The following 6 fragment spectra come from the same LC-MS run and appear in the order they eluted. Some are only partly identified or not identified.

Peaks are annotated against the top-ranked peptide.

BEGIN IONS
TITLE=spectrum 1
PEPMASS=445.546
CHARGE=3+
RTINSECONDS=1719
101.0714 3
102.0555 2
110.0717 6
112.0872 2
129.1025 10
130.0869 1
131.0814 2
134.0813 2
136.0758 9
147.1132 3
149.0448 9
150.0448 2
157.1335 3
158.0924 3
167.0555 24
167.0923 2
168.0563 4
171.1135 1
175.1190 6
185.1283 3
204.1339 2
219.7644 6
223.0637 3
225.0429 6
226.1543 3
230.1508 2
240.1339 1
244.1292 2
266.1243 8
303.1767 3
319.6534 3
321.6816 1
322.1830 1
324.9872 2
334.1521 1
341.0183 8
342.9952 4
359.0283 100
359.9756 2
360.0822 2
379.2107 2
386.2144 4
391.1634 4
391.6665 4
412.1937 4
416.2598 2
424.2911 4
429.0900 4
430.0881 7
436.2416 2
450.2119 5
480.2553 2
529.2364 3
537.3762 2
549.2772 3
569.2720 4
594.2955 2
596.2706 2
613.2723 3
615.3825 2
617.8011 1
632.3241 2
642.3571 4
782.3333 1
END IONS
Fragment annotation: y1+ +R 175.1190, y2+ +Q 303.1767, y3+ +M(+15.99) 450.2119, y4+ +Y 613.2723, b2+ +(+57.02)-AH 266.1243, b3+ +L 379.2107, b4+ +T 480.2553, b5+ +N 594.2955, y1-NH3+ 158.0924, y3-CH4SO+ 386.2144, y4-CH4SO+ 549.2772, a1+ 101.0714, H immonium 110.0717, R-NH3 immonium 112.0872, Y immonium 136.0758
Likeliest peptide: (+57.02)-AHLTNQYM(+15.99)QR [0.40]; alternatively AH(+57.02)LTNQYM(+15.99)QR [0.35]; alternatively anything else [0.25]
The fragments leave the site open.

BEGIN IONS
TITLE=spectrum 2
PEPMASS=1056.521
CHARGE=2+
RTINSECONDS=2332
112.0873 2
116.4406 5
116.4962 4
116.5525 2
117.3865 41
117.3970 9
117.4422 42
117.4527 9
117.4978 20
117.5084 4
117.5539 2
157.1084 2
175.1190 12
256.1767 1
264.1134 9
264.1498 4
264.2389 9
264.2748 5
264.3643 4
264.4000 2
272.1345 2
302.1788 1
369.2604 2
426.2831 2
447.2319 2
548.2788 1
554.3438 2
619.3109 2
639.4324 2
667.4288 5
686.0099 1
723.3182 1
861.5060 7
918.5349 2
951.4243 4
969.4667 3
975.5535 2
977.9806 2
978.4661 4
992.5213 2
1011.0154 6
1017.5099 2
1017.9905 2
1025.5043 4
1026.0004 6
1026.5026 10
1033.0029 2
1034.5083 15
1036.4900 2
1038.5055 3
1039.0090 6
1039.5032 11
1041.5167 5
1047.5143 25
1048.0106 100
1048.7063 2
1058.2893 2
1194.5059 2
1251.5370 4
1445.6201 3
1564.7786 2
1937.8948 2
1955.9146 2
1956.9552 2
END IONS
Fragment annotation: y1+ +R 175.1190, y4+ +GTN 447.2319, y5+ +T 548.2788, y6+ +A 619.3109, y12+ 1194.5059, y13+ +G 1251.5370, y14+ +H(+57.02) 1445.6201, y14++ 723.3182, y19+ 1955.9146, y19++ 978.4661, b2+ +RV 256.1767, b3+ +L 369.2604, b4+ +G 426.2831, b5+ +Q 554.3438, b6+ +L 667.4288, b7+ +H(+57.02) 861.5060, b8+ +G 918.5349, b9+ +G 975.5535, b15+ 1564.7786, b19+ 1937.8948, b19++ 969.4667, y1-H2O+ 157.1084, y2-NH3+ 272.1345, a6+ 639.4324, parent-H2O++ 1047.5143, parent-NH3++ 1048.0106, R-NH3 immonium 112.0873
Likeliest peptide: RVLGQLH(+57.02)GGPSSC(+57.02)SATGTNR [0.90]
Modifications: carbamidomethylation on H7 and carbamidomethylation on C13

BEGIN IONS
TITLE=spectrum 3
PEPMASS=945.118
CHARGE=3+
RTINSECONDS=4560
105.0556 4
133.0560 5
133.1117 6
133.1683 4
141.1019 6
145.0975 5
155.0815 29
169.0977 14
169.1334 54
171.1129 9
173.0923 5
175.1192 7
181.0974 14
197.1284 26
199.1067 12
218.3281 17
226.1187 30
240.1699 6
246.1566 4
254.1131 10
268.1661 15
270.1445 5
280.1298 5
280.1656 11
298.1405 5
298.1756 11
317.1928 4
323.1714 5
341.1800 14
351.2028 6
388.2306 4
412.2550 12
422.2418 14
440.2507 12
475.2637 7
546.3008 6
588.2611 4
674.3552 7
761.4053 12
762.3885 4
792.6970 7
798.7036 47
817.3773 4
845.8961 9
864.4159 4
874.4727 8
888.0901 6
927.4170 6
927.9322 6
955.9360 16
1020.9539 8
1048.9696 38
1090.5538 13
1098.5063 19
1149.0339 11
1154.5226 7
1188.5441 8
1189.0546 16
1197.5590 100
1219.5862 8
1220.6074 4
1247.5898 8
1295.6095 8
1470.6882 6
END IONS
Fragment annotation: y1+ +R 175.1192, y2+ +A 246.1566, y3+ +A 317.1928, y4+ +A 388.2306, y5+ +S 475.2637, y6+ +A 546.3008, y7+ +Q 674.3552, y9+ +LS 874.4727, y11+ +SE 1090.5538, y12+ +E 1219.5862, y14+ +GH(+57.02) 1470.6882, y15++ +Y 817.3773, y16++ +G 845.8961, y17++ +Y 927.4170, y18++ +G 955.9360, y20++ +GE 1048.9696, y21++ +V 1098.5063, y22++ +T 1149.0339, y23++ +P 1197.5590, y25++ +PV 1295.6095, b2+ +AT 173.0923, b4+ +AP 341.1800, b5+ +V 440.2507, y23-H2O++ 1188.5441, y23-NH3++ 1189.0546, b2-H2O+ 155.0815, b3-H2O+ 226.1187, b4-H2O+ 323.1714, b5-H2O+ 422.2418, a2+ 145.0975, a5+ 412.2550, int(AP-CO) 141.1019, int(AP) 169.0977, int(PV-CO) 169.1334, int(PT-CO) 171.1129, int(PT-H2O) 181.0974, int(PV) 197.1284, int(PT) 199.1067, int(APV) 268.1661, int(TAP) 270.1445, int(VPT-H2O) 280.1656, int(VPT) 298.1756
Likeliest peptide: ATAPVPTVGEGYGYGH(+57.02)ESELSQASAAAR [0.70]; alternatively anything else [0.30]

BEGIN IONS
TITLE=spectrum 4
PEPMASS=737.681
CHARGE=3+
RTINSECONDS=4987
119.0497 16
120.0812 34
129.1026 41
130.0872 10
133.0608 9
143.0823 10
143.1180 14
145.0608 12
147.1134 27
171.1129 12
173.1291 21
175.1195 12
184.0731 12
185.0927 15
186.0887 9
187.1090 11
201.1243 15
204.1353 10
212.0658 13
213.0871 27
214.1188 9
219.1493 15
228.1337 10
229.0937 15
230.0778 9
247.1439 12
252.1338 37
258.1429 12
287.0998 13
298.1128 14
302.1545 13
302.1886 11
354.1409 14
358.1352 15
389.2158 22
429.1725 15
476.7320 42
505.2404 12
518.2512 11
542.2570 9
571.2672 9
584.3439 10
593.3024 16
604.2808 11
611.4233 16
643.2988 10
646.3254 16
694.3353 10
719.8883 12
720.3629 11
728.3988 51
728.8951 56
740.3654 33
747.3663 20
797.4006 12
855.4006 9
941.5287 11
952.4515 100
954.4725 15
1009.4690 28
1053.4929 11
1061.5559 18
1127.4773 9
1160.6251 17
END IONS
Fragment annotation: y1+ +K 147.1134, y4+ +GGQ 389.2158, y6+ +GF 593.3024, y7+ +F 740.3654, y8+ +D 855.4006, y9+ +P 952.4515, y9++ 476.7320, y10+ +T 1053.4929, b1+ +(+57.02)-I 171.1129, b2+ +G 228.1337, b6+ 542.2570, b7+ +T 643.2988, y1-H2O+ 129.1026, y1-NH3+ 130.0872, y2-NH3+ 258.1429, y10-H2O++ 518.2512, a1+ 143.1180, int(GGD) 230.0778, F immonium 120.0812
Likeliest peptide: (+57.02)-IGGDAATTVNNSTPDFGFGGQK [0.40]; alternatively IGGD(+57.02)AATTVNNSTPDFGFGGQK [0.30]; alternatively anything else [0.30]
The fragments leave the site open.

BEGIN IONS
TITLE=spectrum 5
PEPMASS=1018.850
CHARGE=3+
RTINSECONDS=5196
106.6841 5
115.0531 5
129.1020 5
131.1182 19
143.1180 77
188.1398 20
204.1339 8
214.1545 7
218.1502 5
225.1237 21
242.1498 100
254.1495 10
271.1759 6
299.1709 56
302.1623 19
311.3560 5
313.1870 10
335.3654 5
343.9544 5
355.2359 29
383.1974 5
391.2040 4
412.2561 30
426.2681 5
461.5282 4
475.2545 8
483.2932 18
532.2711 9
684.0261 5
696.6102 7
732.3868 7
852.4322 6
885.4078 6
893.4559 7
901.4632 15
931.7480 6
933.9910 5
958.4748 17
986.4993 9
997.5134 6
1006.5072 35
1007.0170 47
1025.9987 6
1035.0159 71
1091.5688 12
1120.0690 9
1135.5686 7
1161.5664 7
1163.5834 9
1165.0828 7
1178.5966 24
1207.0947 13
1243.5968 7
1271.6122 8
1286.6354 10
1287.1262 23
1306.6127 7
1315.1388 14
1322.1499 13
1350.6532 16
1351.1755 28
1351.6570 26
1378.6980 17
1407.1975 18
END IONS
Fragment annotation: y2+ +AK 218.1502, y4+ +E(+57.02)Q 532.2711, y6+ +SI 732.3868, y8+ +PE 958.4748, y18++ 1035.0159, y19++ +I 1091.5688, y20++ +G 1120.0690, y21++ +S 1163.5834, y22++ +S 1207.0947, y23++ +E 1271.6122, y24++ +S 1315.1388, y25++ +A 1350.6532, y26++ +I 1407.1975, b2+ +IQ 242.1498, b3+ +I 355.2359, b4+ +A 426.2681, b10+ 986.4993, y1-H2O+ 129.1020, y18-H2O++ 1025.9987, y24-NH3++ 1306.6127, b2-NH3+ 225.1237, a2+ 214.1545, int(QIA) 313.1870
Likeliest peptide: IQIASESSGIPERPC(+57.02)VLTGTPESIE(+57.02)QAK [0.35]; alternatively anything else [0.65]

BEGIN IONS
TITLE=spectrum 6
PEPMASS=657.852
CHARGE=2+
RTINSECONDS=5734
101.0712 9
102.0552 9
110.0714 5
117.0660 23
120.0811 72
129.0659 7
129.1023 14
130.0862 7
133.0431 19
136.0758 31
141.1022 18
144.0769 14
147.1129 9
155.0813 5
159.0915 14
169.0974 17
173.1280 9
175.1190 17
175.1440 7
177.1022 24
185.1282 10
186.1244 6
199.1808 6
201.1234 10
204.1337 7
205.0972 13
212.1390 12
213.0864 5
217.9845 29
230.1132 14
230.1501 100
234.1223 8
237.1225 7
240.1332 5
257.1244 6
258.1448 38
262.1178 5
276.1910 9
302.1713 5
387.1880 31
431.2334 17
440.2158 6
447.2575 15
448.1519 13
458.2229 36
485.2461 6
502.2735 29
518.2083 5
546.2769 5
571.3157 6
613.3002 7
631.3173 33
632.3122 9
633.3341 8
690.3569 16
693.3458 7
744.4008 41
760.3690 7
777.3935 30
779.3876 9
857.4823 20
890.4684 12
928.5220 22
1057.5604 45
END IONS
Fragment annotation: y1+ +R 175.1190, y4+ +GQA 431.2334, y5+ +A 502.2735, y6+ +E 631.3173, y7+ +L 744.4008, y8+ +L 857.4823, y9+ +A 928.5220, y10+ +E 1057.5604, b2+ +(+57.02)-SI 258.1448, b3+ +E 387.1880, b4+ +A 458.2229, b5+ +L 571.3157, y5-NH3+ 485.2461, y6-H2O+ 613.3002, b2-H2O+ 240.1332, b4-H2O+ 440.2158, a1+ 117.0660, a2+ 230.1501, int(AG) 129.0659, int(AL) 185.1282, int(AGQ) 257.1244, Q immonium 101.0712, E immonium 102.0552
Likeliest peptide: (+57.02)-SIEALLEAGQAR [0.70]; alternatively anything else [0.30]

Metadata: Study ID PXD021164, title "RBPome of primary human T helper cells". The sample was prepared from Homo sapiens. The study maps RNA-binding proteins (the RBPome) of primary T helper cells by UV crosslinking followed by oligo-dT RNA interactome capture and orthogonal organic phase separation. This human RNA interactome capture subset compares UV-crosslinked with non-crosslinked CD4+ T cell blasts cultured under TH0 conditions from separate donors, plus one induced regulatory T cell sample. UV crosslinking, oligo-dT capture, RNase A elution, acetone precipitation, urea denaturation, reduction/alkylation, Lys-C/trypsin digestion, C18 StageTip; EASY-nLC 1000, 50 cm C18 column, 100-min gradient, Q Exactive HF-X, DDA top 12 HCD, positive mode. Experimental condition: material: CD4+ T helper cells (TH0 culture); treatment: UV crosslinking; extract: oligo-dT RNA interactome capture eluate, RNase treated. Digestion protease: trypsin. Method used for fragmentation: HCD.